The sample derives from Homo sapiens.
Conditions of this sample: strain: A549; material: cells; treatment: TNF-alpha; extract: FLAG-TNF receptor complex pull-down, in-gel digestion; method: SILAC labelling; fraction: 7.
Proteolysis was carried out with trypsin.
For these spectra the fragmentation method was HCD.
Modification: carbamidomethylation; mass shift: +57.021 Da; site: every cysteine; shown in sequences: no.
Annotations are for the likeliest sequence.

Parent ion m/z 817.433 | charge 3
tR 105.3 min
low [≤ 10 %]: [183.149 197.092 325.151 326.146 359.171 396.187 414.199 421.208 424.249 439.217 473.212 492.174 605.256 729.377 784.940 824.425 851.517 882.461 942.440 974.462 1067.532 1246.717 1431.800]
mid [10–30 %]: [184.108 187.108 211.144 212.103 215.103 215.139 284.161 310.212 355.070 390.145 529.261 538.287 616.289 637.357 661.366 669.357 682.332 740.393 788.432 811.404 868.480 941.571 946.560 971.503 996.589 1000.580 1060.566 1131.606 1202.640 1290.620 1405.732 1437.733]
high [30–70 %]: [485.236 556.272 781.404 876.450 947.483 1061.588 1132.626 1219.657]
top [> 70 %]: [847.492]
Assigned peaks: {"439.217": "y3 +EYK", "538.287": "y4 +V", "637.357": "y5 +V", "847.492": "y7 +PL", "424.249": "y7^2", "946.560": "y8 +V", "1061.588": "y9 +D", "1132.626": "y10 +A", "1219.657": "y11 +S", "1437.733": "y13 +SM", "215.103": "b2 +[+42.0106]-AT", "421.208": "y3-18", "1202.640": "y11-17", "197.092": "b2-18", "781.404": "b8-18", "882.461": "b9-18", "187.108": "a2", "284.161": "a3", "310.212": "int. VPL"}
Candidate peptides:
1) [+42.0106]-ATPLSSTVTLSMSADVPLVVEYK, probable
Molecular formula: C109H180N24O37S | Matched intensity: 40% | Taxon: Homo sapiens | Residues whose order the peaks leave open: A1-T2, P3-L10, S11-M12, P17-L18, E21-K23